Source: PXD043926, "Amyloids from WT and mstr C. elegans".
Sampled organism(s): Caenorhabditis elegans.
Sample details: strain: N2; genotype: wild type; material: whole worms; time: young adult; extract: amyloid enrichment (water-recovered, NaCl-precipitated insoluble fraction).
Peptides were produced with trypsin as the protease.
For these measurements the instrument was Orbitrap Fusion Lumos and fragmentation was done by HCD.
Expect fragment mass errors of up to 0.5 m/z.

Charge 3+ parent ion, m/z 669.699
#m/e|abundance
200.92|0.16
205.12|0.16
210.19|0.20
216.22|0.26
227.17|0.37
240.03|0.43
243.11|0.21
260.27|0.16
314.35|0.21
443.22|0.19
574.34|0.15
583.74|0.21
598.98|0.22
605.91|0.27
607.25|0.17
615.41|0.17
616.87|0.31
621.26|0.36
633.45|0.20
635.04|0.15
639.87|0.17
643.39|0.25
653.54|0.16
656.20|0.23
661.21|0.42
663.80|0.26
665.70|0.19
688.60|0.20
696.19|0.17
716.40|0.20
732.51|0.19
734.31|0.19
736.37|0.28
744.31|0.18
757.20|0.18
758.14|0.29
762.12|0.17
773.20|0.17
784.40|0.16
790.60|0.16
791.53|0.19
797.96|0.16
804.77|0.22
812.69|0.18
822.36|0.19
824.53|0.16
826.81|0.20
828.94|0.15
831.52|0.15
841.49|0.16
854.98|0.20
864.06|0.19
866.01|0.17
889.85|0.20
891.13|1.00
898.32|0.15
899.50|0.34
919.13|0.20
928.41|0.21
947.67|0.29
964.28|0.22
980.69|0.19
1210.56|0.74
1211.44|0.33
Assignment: ILEALEKPTIYDFAIDR - 99%
PTMs: none | Theoretical neutral mass: 2006.0724 Da | Intensity explained: 30% | Bond coverage: 7 of 16 | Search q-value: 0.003 | Source protein: Small ribosomal subunit protein mS26 (mrps-26, Q95QS3) | Location: 191-207 | Organism: Caenorhabditis elegans | Observed mass: 2006.075 Da | Order not fixed by the main ion series: E3-L5, E6-K7, P8-I10, F13-R17
Annotation: 891.13 -> y15++; 1210.56 -> y10; 227.17 -> b2; 621.26 -> y5; 899.50 -> y7; 1211.44 -> y10 M+1; 947.67 -> y16++; 736.37 -> y6; 605.91 -> y10++; 663.80 -> precursor-H2O+++; 734.31 -> y12++